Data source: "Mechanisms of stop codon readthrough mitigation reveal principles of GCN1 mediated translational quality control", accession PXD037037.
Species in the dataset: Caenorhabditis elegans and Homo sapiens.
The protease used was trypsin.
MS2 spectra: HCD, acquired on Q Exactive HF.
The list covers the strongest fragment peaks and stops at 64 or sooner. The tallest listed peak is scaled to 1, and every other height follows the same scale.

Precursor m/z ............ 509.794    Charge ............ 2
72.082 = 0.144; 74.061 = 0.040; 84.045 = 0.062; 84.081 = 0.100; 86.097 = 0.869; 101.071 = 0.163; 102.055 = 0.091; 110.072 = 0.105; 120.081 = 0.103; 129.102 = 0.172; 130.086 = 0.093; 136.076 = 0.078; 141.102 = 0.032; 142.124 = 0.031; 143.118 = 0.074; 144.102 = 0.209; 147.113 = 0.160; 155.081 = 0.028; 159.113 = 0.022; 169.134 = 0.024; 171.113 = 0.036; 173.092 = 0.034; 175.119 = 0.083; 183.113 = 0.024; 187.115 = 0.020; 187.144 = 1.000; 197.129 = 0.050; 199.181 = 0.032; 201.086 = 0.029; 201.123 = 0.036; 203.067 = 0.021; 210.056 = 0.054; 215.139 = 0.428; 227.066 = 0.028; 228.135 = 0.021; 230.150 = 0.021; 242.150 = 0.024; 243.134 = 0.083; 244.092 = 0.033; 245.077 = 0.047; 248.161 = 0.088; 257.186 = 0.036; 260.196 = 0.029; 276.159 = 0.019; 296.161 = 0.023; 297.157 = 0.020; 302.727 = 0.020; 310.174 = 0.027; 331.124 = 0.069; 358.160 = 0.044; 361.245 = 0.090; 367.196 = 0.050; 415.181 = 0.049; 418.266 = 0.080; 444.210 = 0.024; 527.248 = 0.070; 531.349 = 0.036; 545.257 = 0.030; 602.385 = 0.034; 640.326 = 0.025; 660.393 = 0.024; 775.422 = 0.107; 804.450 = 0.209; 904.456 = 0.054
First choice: TISDQLTIK
P(correct): 0.99
Other contenders: none found
Modified residues: none
Elemental formula: C44H79N11O16
Theoretical neutral mass: 1017.5706 Da
Bonds covered: 6 of 8
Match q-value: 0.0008
Source protein: IST1 homolog (istr-1, G5ECX8)
Residues the ladder does not order: T1-I2, S3-D4
Peak annotations:
mz,ion
74.061,a1
84.045,Q-NH3 immonium
84.081,K-NH3 immonium
86.097,L/I immonium
101.071,Q immonium
129.102,y1-H2O
130.086,y1-NH3
147.113,y1
183.113,IS-H2O internal
187.144,a2
197.129,b2-H2O
201.123,IS internal
203.067,SD internal
215.139,b2
242.150,QL internal
244.092,DQ internal
260.196,y2
331.124,SDQ internal
361.245,y3
444.210,ISDQ internal
527.248,b5-H2O
545.257,b5
602.385,y5
640.326,b6-H2O
804.450,y7